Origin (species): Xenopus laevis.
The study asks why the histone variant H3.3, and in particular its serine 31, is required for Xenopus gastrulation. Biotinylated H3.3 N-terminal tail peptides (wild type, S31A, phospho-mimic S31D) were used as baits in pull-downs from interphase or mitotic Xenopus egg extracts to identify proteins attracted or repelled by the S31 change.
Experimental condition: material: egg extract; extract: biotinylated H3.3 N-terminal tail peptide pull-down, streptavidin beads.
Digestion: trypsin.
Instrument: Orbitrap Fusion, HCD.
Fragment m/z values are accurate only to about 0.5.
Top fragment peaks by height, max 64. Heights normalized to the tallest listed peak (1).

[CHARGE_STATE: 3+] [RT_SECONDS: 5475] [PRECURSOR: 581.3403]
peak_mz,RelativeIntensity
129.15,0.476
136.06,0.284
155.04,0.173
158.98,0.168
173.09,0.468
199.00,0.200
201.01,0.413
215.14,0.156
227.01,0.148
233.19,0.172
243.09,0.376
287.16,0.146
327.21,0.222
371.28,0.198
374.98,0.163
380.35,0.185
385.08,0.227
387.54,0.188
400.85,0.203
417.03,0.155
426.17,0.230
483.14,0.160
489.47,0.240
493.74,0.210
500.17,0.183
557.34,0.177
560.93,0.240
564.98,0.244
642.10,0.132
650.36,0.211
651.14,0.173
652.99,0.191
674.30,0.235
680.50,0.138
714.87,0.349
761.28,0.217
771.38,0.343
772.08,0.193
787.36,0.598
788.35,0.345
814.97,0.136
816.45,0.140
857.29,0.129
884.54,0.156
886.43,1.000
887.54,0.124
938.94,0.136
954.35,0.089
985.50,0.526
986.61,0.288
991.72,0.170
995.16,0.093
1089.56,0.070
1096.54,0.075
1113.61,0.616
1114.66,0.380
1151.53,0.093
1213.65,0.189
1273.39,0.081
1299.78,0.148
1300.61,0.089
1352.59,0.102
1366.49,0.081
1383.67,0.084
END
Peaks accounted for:
  674.30 y5
  787.36 y6
  886.43 y7
  985.50 y8
  493.74 y8++
  1113.61 y9
  557.34 y9++
  1299.78 y11
  650.36 y11++
  714.87 y12++
  771.38 y13++
  814.97 y14++
  201.01 b2
  129.15 y1-H2O
  1096.54 y9-NH3
  173.09 a2
  788.35 y6 13C
  887.54 y7 13C
  986.61 y8 13C
  1114.66 y9 13C
  1300.61 y11 13C
Possible identities:
1) LSLESVQVVLEELRK (99%)
Modifications: none; Mass error: +0.3 ppm; Precursor neutral mass: 1740.999 Da; Order not fixed by the main ion series: S5-V6, E11-K15